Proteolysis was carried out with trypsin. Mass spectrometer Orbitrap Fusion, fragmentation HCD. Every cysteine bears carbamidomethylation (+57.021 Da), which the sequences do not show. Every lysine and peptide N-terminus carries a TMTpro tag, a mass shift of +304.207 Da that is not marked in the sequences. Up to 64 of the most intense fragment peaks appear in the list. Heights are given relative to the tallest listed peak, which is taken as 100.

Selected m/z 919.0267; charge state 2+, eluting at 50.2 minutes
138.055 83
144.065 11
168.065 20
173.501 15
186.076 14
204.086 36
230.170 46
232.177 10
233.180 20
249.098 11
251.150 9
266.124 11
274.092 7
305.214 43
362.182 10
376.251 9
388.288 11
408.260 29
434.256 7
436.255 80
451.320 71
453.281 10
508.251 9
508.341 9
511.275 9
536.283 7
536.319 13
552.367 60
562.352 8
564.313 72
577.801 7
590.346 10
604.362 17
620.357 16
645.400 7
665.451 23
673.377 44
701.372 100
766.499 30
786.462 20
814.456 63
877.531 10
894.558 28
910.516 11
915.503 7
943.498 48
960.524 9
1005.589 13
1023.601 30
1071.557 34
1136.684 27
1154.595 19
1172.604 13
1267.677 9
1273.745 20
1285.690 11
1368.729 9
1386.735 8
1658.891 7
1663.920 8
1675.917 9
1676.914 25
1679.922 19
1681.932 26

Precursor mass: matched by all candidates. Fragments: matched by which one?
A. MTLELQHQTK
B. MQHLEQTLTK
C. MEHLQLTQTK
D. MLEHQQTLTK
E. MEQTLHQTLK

B, that is, MQHLEQTLTK. Matched b and y ion counts: 5 for A, 18 for B, 7 for C, 12 for D and 5 for E.

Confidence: 99%
Marked peaks: 451.320 y1, 552.367 y2, 665.451 y3, 766.499 y4, 894.558 y5, 1023.601 y6, 1136.684 y7, 1273.745 y8, 436.255 b1, 564.313 b2, 701.372 b3, 814.456 b4, 943.498 b5, 1071.557 b6, 536.283 b6^2+, 1172.604 b7, 1285.690 b8, 1386.735 b9, 877.531 y5-17, 1005.589 y6-18, 1154.595 b7-18, 577.801 b7-18^2+, 1267.677 b8-18, 1368.729 b9-18, 408.260 a1, 536.319 a2, 673.377 a3, 786.462 a4, 915.503 a5, 910.516 p-17^2+, 251.150 internal HL, 266.124 internal QH, 508.251 internal QHLE, 305.214 intact tag